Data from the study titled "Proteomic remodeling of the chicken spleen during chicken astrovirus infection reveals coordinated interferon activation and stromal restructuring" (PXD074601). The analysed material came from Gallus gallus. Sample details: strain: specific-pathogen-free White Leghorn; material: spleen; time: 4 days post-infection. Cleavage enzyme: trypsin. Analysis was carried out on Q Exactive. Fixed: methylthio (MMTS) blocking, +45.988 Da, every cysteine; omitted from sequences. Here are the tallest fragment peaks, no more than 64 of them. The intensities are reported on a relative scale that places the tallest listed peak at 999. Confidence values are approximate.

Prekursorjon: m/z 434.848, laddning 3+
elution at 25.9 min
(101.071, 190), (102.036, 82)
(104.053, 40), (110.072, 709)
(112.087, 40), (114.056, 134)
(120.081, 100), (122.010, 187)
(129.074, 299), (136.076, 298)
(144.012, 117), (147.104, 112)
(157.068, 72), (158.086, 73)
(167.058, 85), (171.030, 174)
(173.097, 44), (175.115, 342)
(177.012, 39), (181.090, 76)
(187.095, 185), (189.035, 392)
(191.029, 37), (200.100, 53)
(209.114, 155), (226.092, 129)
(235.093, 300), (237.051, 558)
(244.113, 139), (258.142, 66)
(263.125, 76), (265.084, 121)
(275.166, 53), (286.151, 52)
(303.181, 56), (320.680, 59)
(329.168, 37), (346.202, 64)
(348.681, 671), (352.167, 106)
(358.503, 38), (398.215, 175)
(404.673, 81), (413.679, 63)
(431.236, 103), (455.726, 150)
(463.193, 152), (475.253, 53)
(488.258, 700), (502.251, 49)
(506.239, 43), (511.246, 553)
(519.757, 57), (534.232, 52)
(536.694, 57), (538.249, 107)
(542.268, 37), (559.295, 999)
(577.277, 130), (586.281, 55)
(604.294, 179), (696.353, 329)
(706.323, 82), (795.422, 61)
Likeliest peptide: DCQDVHAGGAQR
Estimated confidence: very high, 99%
Modified residues: only the fixed ones
Calculated monoisotopic mass: 1301.5241 Da
Explained intensity: 45%
Bond coverage: 8 of 11
Organism: Gallus gallus
Precursor neutral mass: 1301.522 Da
Matched peaks: {"y6": 559.295, "imm(H)": 110.072, "y5": 488.258, "y7 2+": 348.681, "y10-NH3 2+": 511.246, "y7": 696.353, "imm(Q)": 101.071, "y8 2+": 398.215, "y9 2+": 455.726, "y4": 431.236, "y8": 795.422, "y10 2+": 519.757, "y2": 303.181, "y2-NH3": 286.151, "imm(R-NH3)": 112.087, "y6-NH3": 542.268}